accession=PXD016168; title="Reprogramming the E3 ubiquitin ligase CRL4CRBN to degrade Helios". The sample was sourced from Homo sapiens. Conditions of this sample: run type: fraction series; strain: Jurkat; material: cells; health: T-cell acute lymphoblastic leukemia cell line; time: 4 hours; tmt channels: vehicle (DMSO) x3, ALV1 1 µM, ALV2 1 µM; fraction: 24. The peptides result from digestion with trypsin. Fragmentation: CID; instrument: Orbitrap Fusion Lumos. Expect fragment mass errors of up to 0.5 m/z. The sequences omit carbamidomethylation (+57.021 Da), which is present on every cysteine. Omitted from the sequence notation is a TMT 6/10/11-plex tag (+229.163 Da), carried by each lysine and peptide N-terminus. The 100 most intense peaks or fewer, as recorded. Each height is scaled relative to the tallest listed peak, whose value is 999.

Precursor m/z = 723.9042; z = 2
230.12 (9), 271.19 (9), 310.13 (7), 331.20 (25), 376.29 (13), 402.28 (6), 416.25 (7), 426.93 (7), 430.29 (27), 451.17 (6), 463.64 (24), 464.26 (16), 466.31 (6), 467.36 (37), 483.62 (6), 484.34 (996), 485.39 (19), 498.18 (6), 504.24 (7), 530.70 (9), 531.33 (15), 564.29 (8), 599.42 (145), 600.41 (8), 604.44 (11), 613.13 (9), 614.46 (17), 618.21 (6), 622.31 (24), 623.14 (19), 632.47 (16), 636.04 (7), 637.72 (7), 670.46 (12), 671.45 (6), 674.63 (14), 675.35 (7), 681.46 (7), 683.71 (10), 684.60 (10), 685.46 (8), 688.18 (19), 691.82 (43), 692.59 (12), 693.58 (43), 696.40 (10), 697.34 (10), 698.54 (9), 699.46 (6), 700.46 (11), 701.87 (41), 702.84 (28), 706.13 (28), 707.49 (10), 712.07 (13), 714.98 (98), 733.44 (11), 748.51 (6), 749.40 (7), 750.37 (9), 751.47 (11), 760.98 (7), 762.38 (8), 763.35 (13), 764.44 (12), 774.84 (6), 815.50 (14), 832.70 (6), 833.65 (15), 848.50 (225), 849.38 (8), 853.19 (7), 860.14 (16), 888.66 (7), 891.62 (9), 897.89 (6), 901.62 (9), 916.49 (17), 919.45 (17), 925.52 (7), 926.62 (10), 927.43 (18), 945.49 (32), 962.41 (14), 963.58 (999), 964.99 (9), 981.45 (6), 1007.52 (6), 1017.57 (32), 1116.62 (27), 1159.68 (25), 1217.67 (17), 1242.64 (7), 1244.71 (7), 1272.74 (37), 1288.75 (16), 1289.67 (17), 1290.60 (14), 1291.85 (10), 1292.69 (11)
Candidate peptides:
1. TVTTTDDPVIR: almost certain, 99%
Molecular formula: C59[13C]4H108N15[15N]O22; Monoisotopic mass: 1445.7929 Da; Backbone bonds with an ion: 6 of 10; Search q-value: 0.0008; Measured neutral mass: 1445.794 Da; Specificity: one end was not made by the enzyme
Fragment matches:
y4	484.34
y5	599.42
y9	1017.57
y10	1116.62
b1	331.20
b2	430.29
b6	848.50
b7	963.58
b9	1159.68
b10	1272.74
y4-NH3	467.36
b7-H2O	945.49
prec-H2O^2	714.98
y4+i	485.39
y5+i	600.41
b6+i	849.38